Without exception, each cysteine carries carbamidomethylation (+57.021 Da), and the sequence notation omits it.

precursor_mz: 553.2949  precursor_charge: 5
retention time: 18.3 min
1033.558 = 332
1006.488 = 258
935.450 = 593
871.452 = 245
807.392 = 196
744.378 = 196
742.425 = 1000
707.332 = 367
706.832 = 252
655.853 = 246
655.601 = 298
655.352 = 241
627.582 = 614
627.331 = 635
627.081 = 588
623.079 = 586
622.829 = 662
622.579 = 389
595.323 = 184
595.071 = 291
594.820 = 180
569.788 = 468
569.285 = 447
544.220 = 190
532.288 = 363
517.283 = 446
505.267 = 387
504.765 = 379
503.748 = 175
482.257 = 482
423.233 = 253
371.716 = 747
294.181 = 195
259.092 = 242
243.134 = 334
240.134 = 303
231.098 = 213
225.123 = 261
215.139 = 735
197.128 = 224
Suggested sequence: GSIEEIHRPQKPEEVPGHPIHTFK, possible
Measured neutral mass: 2761.438 Da
Annotated peaks: 240.134 b3-H2O | 294.181 y2 | 371.716 y6 2+ | 517.283 y9 2+ | 532.288 y4 | 622.829 y11-NH3 2+ | 742.425 y6 | 1033.558 y9

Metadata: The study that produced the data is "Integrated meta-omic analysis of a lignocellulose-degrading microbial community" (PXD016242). Peptides were generated by digestion with trypsin. For these measurements the instrument was Q Exactive and fragmentation was done by HCD.